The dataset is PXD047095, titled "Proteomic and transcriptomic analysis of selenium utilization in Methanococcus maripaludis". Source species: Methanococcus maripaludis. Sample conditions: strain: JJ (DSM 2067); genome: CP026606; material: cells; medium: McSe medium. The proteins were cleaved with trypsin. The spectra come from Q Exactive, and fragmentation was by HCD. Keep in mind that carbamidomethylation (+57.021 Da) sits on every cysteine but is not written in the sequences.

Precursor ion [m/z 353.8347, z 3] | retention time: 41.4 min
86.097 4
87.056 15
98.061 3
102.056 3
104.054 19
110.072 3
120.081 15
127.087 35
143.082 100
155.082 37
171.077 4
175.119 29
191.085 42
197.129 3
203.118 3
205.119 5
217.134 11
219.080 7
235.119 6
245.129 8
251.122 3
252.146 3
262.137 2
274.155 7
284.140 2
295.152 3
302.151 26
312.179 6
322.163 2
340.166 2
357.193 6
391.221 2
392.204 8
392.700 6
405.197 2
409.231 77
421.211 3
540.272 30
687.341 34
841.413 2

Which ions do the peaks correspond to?
104.05	immonium M
110.07	immonium H
120.08	immonium F
127.09	internal-GP-CO
155.08	internal-GP
175.12	y1
191.09	a2
205.12	y3++
217.13	internal-PF-CO
219.08	b2
235.12	internal-PH
245.13	internal-PF
262.14	y6+++
295.15	y2-NH3
302.15	internal-GPF
312.18	y2
391.22	y3-H2O
392.20	y3-NH3
392.70	y6++
409.23	y3
421.21	y7++
540.27	y4
687.34	y5
841.41	y7

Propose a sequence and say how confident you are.
SMGPFMPHR [almost certain, 99%]